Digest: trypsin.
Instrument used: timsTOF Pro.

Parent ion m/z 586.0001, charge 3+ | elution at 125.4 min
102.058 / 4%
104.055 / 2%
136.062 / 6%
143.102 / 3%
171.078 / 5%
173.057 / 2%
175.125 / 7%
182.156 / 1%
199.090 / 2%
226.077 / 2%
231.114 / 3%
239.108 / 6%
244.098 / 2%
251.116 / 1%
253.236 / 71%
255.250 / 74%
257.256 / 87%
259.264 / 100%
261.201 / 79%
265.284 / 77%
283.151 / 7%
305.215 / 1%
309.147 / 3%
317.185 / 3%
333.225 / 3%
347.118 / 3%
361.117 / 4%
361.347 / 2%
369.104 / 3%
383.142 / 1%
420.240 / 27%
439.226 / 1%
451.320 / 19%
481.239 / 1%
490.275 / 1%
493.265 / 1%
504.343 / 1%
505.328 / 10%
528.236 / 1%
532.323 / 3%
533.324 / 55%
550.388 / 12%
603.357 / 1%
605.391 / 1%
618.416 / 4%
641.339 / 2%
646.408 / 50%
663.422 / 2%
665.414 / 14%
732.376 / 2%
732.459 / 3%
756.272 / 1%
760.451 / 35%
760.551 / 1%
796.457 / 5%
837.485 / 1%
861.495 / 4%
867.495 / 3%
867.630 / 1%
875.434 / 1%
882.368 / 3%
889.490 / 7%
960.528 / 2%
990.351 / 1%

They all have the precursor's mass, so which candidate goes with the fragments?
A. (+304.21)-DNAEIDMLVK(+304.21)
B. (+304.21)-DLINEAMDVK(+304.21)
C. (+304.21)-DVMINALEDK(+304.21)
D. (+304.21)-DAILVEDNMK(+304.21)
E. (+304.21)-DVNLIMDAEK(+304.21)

(B)
b and y ion matches: 3 for A, 11 for B, 2 for C, 2 for D and 2 for E.

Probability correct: 0.99
Ions assigned:
| m/z | ion |
|---|---|
| 305.215 | intact tag |
| 420.240 | b1+ |
| 451.320 | y1+ |
| 505.328 | a2+ |
| 533.324 | b2+ |
| 550.388 | y2+ |
| 618.416 | a3+ |
| 646.408 | b3+ |
| 665.414 | y3+ |
| 732.459 | a4+ |
| 760.451 | b4+ |
| 796.457 | y4+ |
| 861.495 | a5+ |
| 867.495 | y5+ |
| 889.490 | b5+ |
| 960.528 | b6+ |